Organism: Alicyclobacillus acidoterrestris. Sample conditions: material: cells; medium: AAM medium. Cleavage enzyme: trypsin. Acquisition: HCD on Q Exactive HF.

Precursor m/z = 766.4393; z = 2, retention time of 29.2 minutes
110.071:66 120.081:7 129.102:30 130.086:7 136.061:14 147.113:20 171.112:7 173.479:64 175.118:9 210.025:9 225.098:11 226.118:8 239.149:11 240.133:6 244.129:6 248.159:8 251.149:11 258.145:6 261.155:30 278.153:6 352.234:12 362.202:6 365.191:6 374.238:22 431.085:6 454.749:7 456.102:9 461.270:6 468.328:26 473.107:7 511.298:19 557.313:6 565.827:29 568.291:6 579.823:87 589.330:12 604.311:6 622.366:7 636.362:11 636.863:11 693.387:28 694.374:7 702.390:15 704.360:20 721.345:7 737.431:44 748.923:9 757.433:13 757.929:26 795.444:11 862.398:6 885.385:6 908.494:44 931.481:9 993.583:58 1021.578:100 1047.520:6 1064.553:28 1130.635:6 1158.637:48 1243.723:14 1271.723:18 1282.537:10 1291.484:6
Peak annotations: y1 +K = 147.113; y2 +N = 261.155; y3 +I = 374.238; y4 +H = 511.298; y7 +GNI = 795.444; y10 +PGD = 1064.553; b4 = 468.328; b7 +PGD = 737.431; b9 +GN = 908.494; b9(2+) = 454.749; b10 +I = 1021.578; b11 +H = 1158.637; b11(2+) = 579.823; b12 +I = 1271.723; b12(2+) = 636.362; b13(2+) +N = 693.387; y1-H2O = 129.102; y1-NH3 = 130.086; y2-NH3 = 244.129; y10-NH3 = 1047.520; b2-NH3 = 239.149; b3-NH3 = 352.234; a10 = 993.583; a11 = 1130.635; a12 = 1243.723; prec-H2O(2+) = 757.433; prec-NH3(2+) = 757.929; internal IH = 251.149; internal NIH = 365.191; imm(H) = 110.071; b12(2+) M+1 = 636.863
Peptide candidates:
#1 VRLVPGDGNIHINK (prob. 0.99)
Elemental formula: C67H114N22O19
Theoretical neutral mass: 1530.8631 Da
Bonds covered: 7 of 13
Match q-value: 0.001
Protein match: Small ribosomal subunit protein uS9 (rpsI, T0D2S4)
Precursor neutral mass: 1530.864 Da